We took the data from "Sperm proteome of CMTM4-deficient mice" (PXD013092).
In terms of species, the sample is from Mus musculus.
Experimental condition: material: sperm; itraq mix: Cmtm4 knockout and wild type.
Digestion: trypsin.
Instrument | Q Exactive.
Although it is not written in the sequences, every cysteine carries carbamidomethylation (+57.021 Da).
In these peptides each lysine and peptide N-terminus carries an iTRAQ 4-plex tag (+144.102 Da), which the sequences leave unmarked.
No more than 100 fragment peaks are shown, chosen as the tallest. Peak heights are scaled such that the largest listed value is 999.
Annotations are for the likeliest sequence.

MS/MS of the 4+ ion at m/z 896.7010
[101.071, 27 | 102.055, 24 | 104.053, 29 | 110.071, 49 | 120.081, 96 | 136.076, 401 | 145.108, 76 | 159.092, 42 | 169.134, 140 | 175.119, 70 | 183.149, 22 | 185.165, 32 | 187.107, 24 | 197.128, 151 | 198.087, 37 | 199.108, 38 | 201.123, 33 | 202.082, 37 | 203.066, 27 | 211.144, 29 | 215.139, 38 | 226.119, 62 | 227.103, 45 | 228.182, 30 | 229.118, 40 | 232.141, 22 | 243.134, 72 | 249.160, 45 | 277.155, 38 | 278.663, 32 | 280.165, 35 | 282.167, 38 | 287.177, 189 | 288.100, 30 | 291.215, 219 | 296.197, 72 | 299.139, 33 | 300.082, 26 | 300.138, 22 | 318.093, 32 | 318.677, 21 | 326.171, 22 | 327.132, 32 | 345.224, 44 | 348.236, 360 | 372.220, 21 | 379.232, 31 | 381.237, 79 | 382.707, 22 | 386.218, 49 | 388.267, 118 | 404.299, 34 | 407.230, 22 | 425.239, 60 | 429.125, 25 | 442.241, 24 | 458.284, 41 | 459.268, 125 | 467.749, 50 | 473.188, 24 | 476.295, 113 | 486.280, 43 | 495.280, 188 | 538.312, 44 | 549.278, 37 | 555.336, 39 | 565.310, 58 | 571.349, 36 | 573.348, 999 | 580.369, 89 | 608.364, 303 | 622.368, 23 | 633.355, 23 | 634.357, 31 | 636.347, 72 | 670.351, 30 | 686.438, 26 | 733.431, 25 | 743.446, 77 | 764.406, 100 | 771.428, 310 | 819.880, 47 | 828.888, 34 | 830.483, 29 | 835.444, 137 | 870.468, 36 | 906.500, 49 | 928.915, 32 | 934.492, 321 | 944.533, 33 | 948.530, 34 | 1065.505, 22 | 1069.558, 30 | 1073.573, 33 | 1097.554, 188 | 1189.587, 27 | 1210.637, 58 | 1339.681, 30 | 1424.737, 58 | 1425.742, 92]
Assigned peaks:
291.215 → y1 +K
348.236 → y2 +G
476.295 → y3 +Q
573.348 → y4 +P
287.177 → y4^2+
686.438 → y5 +I
830.483 → y7 +SG
944.533 → y8 +N
1073.573 → y9 +E
282.167 → b1 +H
381.237 → b2 +V
495.280 → b3 +N
608.364 → b4 +I
771.428 → b5 +Y
386.218 → b5^2+
934.492 → b6 +Y
467.749 → b6^2+
1097.554 → b7 +Y
549.278 → b7^2+
1210.637 → b8 +L
1339.681 → b9 +E
670.351 → b9^2+
828.888 → b12^2+ +DDS
458.284 → y3-H2O
459.268 → y3-NH3
555.336 → y4-H2O
278.663 → y4-NH3^2+
407.230 → y7-NH3^2+
819.880 → b12-H2O^2+
928.915 → b14-H2O^2+
580.369 → a4
906.500 → a6
1069.558 → a7
169.134 → int(PV-CO)
183.149 → int(IP-CO)
187.107 → int(SV)
197.128 → int(PV)
199.108 → int(EP-CO)
201.123 → int(VE-CO)
202.082 → int(NS)
203.066 → int(DS)
211.144 → int(IP)
215.139 → int(LE-CO)
226.119 → int(PQ)
227.103 → int(EP)
229.118 → int(VE)
243.134 → int(LE)
249.160 → int(IY-CO)
277.155 → int(IY)
296.197 → int(PVV)
299.139 → int(YY-CO)
300.082 → int(DDS-H2O)
318.093 → int(DDS)
326.171 → int(EPV)
327.132 → int(YY)
425.239 → int(EPVV)
473.188 → int(LEDD)
101.071 → imm(Q)
102.055 → imm(E)
104.053 → imm(M)
110.071 → imm(H)
136.076 → imm(Y)
145.108 → whole tag
Plausible peptides:
1. HVNIYYYLEDDSMSVIEPVVENSGIPQGK (confident)
PTMs: only the fixed ones | Precursor mass error: -1.3 ppm | Matched intensity: 78% | Bonds covered: 18 of 28 | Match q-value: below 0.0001 | Taxon: Mus musculus | Measured neutral mass: 3582.775 Da